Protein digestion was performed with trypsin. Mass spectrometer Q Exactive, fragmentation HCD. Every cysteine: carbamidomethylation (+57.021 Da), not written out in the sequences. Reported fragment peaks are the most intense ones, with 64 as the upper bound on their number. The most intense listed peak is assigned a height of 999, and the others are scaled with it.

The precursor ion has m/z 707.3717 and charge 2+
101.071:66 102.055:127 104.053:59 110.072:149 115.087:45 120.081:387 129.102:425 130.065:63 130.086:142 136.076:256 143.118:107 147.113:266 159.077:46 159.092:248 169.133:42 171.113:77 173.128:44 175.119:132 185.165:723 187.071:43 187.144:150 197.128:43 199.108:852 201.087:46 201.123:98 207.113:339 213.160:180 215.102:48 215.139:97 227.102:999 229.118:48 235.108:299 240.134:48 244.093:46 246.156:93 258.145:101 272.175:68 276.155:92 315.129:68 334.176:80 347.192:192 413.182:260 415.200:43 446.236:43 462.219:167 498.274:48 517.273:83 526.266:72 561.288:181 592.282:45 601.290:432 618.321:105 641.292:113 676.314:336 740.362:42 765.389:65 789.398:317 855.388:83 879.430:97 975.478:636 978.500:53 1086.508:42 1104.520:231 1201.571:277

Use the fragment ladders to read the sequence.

The uncharged mass of the precursor at m/z 707.3717 (2+) is 1412.729 Da.

y fragments, read from the C-terminus, starting with one water and one proton (19.018):
y1 147.113: +128.095 = K
y2 276.155: +129.042 = E
y3 347.192: +71.037 = A
y4 462.219: +115.027 = D
y5 561.288: +99.069 = V
y6 676.314: +115.026 = D
y7 789.398: +113.084 = L/I
y8 975.478: +186.080 = W
y9 1104.520: +129.042 = E
y10 1201.571: +97.051 = P
What remains between the final y ion and the whole peptide (MH+)? 212.17 = a gap consistent with L/I + V

These steps get as far as <212.17>PEWLDVDAEK, leaving the gaps open. L = Leu or Ile.

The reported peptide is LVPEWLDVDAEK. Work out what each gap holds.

LV weighs 212.152, for the gap of 212.17.
Whole peptide: calculated 1412.719 Da, measured 1412.729.

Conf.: almost certain, 99%
Fragment annotation: 147.113 = y1; 276.155 = y2; 347.192 = y3; 462.219 = y4; 561.288 = y5; 676.314 = y6; 789.398 = y7; 975.478 = y8; 1104.520 = y9; 1201.571 = y10; 601.290 = y10++; 213.160 = b2; 129.102 = y1-H2O; 130.086 = y1-NH3; 258.145 = y2-H2O; 1086.508 = y9-H2O; 592.282 = y10-H2O++; 185.165 = a2; 159.077 = internal DA-CO; 169.133 = internal VP-CO; 187.071 = internal DA; 197.128 = internal VP; 199.108 = internal PE-CO; 201.087 = internal AE; 201.123 = internal LD-CO; 215.102 = internal DV; 227.102 = internal PE; 229.118 = internal LD; 413.182 = internal PEW; 415.200 = internal WLD; 526.266 = internal PEWL; 641.292 = internal PEWLD; 740.362 = internal PEWLDV; 102.055 = imm. E; 159.092 = imm. W